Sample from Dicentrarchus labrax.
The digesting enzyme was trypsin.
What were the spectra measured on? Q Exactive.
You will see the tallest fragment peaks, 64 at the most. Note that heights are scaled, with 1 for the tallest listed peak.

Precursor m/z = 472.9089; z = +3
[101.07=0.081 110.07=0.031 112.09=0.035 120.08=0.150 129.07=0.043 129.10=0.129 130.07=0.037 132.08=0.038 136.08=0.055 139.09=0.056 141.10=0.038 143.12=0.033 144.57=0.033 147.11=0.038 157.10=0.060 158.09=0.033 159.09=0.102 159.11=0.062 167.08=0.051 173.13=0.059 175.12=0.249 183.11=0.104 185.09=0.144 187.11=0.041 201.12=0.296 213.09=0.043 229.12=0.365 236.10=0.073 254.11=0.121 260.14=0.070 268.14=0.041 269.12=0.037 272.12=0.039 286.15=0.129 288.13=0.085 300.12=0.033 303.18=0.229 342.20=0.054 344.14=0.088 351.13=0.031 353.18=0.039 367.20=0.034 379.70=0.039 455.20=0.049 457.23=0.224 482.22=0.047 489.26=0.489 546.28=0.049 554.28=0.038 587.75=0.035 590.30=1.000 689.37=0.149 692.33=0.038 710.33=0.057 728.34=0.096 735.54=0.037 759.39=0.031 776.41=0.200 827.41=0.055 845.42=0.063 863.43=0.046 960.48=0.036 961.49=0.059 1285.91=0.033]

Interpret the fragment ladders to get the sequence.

The 3+ precursor at m/z 472.9089 corresponds to a neutral mass of 1415.705 Da.

Take water plus a proton (19.018) as the start and read the y series from the C-terminus:
y1 175.12: +156.10 = R
y2 303.18: +128.06 = Q
y3 489.26: +186.08 = W
y4 590.30: +101.04 = T
y5 689.37: +99.07 = V
y6 776.41: +87.04 = S
y7 863.43: +87.02 = S
Intact peptide (MH+) less the final y ion: 553.28 = a stretch of undetermined residues

Beginning at a proton (1.007), read the b ions from the N-terminus:
b2 229.12: +228.11 = tentatively D + L/I, or E + V, or M + P, order unknown
b3 342.20: +113.08 = L/I
b4 457.23: +115.03 = D
b5 554.28: +97.05 = P
b7 728.34: +174.06 = perhaps S + S
b8 827.41: +99.07 = V

The steps fix (228.11 Da)LDPSSVTWQR, where a mass stands for residues that they leave open. L is written for L/I.

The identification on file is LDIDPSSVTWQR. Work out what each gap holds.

Gap 228.11 -> LD (228.111)
Calculated mass 1415.704 Da; observed 1415.705 Da.

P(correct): 99%
Peak labels:
- 101.07: immonium Q
- 112.09: immonium R-NH3
- 157.10: int PS-CO
- 158.09: y1-NH3
- 159.09: immonium W
- 159.11: int SV-CO
- 167.08: int PS-H2O
- 175.12: y1
- 185.09: int PS
- 187.11: int SV
- 201.12: a2
- 213.09: int DP
- 229.12: b2
- 254.11: int PSS-H2O
- 260.14: int TW-CO
- 272.12: int PSS
- 286.15: y2-NH3
- 288.13: int TW
- 300.12: int DPS
- 303.18: y2
- 342.20: b3
- 344.14: int DID
- 379.70: y6-H2O^2
- 457.23: b4
- 489.26: y3
- 554.28: b5
- 590.30: y4
- 689.37: y5
- 710.33: b7-H2O
- 728.34: b7
- 776.41: y6
- 827.41: b8
- 845.42: y7-H2O
- 863.43: y7